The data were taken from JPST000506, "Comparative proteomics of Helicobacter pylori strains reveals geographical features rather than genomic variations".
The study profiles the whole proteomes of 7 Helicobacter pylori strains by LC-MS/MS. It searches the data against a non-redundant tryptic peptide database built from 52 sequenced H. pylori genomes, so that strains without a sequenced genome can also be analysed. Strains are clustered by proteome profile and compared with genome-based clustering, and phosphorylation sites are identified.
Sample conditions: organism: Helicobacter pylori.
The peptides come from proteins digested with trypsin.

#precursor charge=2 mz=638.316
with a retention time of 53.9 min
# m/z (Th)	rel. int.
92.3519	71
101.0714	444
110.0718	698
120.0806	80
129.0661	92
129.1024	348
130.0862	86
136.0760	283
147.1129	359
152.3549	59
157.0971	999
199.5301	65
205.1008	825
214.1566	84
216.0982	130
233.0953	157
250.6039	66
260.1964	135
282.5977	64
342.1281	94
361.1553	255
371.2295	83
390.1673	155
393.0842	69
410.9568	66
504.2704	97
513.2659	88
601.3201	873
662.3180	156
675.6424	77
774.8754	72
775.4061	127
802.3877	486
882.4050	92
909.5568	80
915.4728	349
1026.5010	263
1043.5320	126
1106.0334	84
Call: TMQLSNPN[+0.9840]EIK (98%)
PTMs: deamidation on N8 | Elemental formula: C53H90N14O20S | Cleavages seen: 7 of 10 | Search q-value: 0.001 | Protein match: Large ribosomal subunit protein uL29 (rpmC, A0A0B2ES87)
Fragment assignments:
601.3201	y5+
205.1008	a2+
802.3877	y7+
101.0714	imm Q
147.1129	y1+
915.4728	y8+
129.1024	y1-H2O+
1026.5010	y9-NH3+
361.1553	b3+
233.0953	b2+
260.1964	y2+
1043.5320	y9+
504.2704	y4+
342.1281	internal-PN[+0.9840]E
513.2659	y9-H2O++
130.0862	y1-NH3+
371.2295	y3-H2O+